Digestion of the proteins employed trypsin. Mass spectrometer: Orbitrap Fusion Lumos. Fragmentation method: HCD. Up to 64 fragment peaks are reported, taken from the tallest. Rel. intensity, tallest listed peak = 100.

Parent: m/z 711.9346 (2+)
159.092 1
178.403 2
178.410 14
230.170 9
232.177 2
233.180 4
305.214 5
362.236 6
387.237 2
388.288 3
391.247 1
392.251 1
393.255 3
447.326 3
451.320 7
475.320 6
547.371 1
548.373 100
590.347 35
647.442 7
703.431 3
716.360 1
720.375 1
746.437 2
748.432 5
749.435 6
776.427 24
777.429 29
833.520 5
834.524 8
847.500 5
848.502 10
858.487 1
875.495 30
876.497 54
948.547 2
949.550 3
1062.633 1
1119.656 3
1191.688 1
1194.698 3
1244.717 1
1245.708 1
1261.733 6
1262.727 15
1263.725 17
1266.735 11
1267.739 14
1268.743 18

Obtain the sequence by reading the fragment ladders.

Precursor m/z 711.9346 at 2+ works out to 1421.855 Da neutral mass.

For the y series, read from the C-terminus and start from water plus a proton (19.018):
y1 451.320: +432.302 = K(+304.21)
y2 548.373: +97.053 = P
y3 647.442: +99.069 = V
y4 833.520: +186.078 = W
y5 948.547: +115.027 = D
What remains between the final y ion and the whole peptide (MH+)? 474.31 = possibly A + V, or G + L/I, after taking off the terminal +304.21

b-ion series, N-terminus onward, starting at 1.007 (a proton):
b1 362.236: +361.229 = G with the terminal +304.21
b2 475.320: +113.084 = L/I
b3 590.347: +115.027 = D
b4 776.427: +186.080 = W
b5 875.495: +99.068 = V
Gap between the last b ion and the whole peptide (MH+, less water): 529.36 = possibly K(+304.21) + P

Matched peptide: (tmtpro)-GLDWVPK(tmtpro). Calculated mass: 1421.853 Da. The steps do not tell L from I, so the letters chosen there are not shown by the ladders.

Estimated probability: 99%
Labelled peaks: 451.320 = y1 | 548.373 = y2 | 647.442 = y3 | 833.520 = y4 | 948.547 = y5 | 362.236 = b1 | 475.320 = b2 | 590.347 = b3 | 776.427 = b4 | 875.495 = b5 | 447.326 = a2 | 748.432 = a4 | 847.500 = a5 | 159.092 = imm W | 305.214 = whole tag